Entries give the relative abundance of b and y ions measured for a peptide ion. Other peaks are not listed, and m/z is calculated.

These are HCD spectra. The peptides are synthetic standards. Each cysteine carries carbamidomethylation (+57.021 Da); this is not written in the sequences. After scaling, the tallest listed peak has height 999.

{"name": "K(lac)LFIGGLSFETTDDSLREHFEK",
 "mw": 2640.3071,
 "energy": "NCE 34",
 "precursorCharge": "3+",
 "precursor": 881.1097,
 "mz": [147.113,276.155,314.207,423.217,423.224,461.276,560.283,580.788,638.302,689.325,801.487,845.426,877.405,920.921,958.510,977.463,1005.974,1034.484,1045.542,1091.027,1160.569,1164.561,1221.103,1275.596,1376.644,1477.692,1606.734,1753.803,1840.835],
 "h": [214,84,869,211,211,999,141,43,39,51,37,85,58,310,43,81,173,701,290,232,267,445,53,136,163,290,176,90,123],
 "assignment": ["y1+","y2+","b2+","y6++","y3+","b3+","y4+","y9++","y10++","y5+","b7+","y6+","y14++","y15++","y7+","y16++","y17++","y18++","y8+","y19++","y9+","y20++","y21++","y10+","y11+","y12+","y13+","y14+","y15+"]}

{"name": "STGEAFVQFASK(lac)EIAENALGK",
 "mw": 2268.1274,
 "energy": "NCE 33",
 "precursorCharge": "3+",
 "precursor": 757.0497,
 "mz": [147.113,189.087,204.134,317.218,388.255,446.188,502.298,593.257,631.341,692.325,702.378,815.462,820.384,944.505,1038.489,1144.621,1231.653,1302.690,1449.758],
 "h": [333,200,523,282,252,130,419,200,417,183,999,806,281,718,643,132,355,173,154],
 "assignment": ["y1+","b2+","y2+","y3+","y4+","b5+","y5+","b6+","y6+","b7+","y7+","y8+","b8+","y9+","b10+","y10+","y11+","y12+","y13+"]}

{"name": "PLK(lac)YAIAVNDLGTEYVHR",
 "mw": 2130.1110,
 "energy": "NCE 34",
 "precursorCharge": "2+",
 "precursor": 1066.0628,
 "mz": [175.119,211.144,312.178,411.260,574.310,574.324,645.361,703.352,758.445,804.400,829.482,861.421,974.505,1089.532,1157.620,1203.575,1302.644,1373.681,1486.765,1557.802,1557.816,1720.865,1720.879,1920.981],
 "h": [210,98,108,999,309,309,414,45,111,33,81,182,445,123,14,392,419,740,389,341,341,261,261,33],
 "assignment": ["y1+","b2+","y2+","b3+","y4+","b4+","b5+","y5+","b6+","y6+","b7+","y7+","y8+","y9+","b10+","y10+","y11+","y12+","y13+","y14+","b14+","y15+","b15+","y16+"]}

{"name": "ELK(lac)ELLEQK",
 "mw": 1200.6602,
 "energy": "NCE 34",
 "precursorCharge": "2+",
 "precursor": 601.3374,
 "mz": [147.113,243.134,259.153,275.171,404.214,443.250,464.255,480.274,517.298,536.816,572.293,630.382,685.377,759.425,959.541,1072.625],
 "h": [275,338,51,463,334,530,20,171,613,21,76,660,93,999,634,18],
 "assignment": ["y1+","b2+","y4++","y2+","y3+","b3+","b7++","y7++","y4+","y8++","b4+","y5+","b5+","y6+","y7+","y8+"]}

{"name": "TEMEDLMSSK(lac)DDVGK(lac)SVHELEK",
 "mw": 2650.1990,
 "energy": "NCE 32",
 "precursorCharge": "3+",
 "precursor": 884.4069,
 "mz": [147.113,231.098,276.155,328.174,362.138,377.708,389.239,421.224,491.181,518.282,549.793,599.327,606.208,655.341,656.841,714.354,719.292,754.409,814.412,841.441,850.332,857.928,901.444,937.364,966.965,1023.507,1041.557,1081.020,1098.579,1145.541,1197.647,1211.062,1275.583,1312.674,1427.701,1454.566,1627.817,1714.849,1801.881,1932.922],
 "h": [138,999,60,2,122,13,123,6,77,127,27,84,121,267,10,17,68,63,65,215,35,147,324,6,174,73,90,126,362,78,110,118,4,73,131,3,37,18,30,5],
 "assignment": ["y1+","b2+","y2+","y5++","b3+","y6++","y3+","y7++","b4+","y4+","y9++","y10++","b5+","y5+","y11++","y12++","b6+","y6+","y13++","y7+","b7+","y14++","y15++","b8+","y16++","y17++","y8+","y18++","y9+","y19++","y10+","y20++","y21++","y11+","y12+","b12+","y13+","y14+","y15+","y16+"]}